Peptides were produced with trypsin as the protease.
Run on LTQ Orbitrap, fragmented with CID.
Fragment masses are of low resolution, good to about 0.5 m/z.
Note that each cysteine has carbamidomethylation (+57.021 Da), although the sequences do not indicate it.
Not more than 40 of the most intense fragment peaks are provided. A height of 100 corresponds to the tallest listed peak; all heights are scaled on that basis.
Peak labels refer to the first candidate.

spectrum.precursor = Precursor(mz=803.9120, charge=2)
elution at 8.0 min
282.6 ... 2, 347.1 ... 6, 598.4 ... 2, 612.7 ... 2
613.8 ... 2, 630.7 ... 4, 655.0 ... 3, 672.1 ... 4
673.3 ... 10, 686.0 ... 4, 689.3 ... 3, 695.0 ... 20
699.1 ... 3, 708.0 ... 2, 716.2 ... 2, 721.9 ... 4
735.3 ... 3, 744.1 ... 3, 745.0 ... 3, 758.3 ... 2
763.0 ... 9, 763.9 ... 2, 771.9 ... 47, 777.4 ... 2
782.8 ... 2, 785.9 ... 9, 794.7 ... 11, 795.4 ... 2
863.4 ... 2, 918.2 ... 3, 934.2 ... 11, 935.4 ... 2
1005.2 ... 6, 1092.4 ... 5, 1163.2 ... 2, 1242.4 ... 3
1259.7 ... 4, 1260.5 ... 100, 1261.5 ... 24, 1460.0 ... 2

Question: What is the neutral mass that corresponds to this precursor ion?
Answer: 1605.809 Da, obtained as 2 × (m/z − 1.00728).

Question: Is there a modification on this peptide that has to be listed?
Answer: The answer is yes: oxidation on M1.

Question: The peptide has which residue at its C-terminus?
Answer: K = lysine.

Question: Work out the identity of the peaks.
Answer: 672.1 = b7-NH3, 673.3 = y6, 689.3 = b7, 695.0 = y14++, 758.3 = b8-H2O, 794.7 = parent-H2O++, 863.4 = b9, 918.2 = y9, 934.2 = b10, 935.4 = b10 M+1, 1005.2 = y10, 1092.4 = y11, 1260.5 = y13, 1261.5 = y13 M+1

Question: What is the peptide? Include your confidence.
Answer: M(+15.99)AKPASSSSAPTQTVK
Match confidence: almost certain, 99%

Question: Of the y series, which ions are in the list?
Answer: y6, y9, y10, y11, y13 and y14.

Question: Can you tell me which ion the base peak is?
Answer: Identity of m/z 1260.5: y13 - the last 13 residues (PASSSSAPTQTVK), charge 1+.

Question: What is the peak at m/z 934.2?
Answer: mz=934.2; ion=b10; description=the first 10 residues (MAKPASSSSA), charge 1+

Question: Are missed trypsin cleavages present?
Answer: None were missed.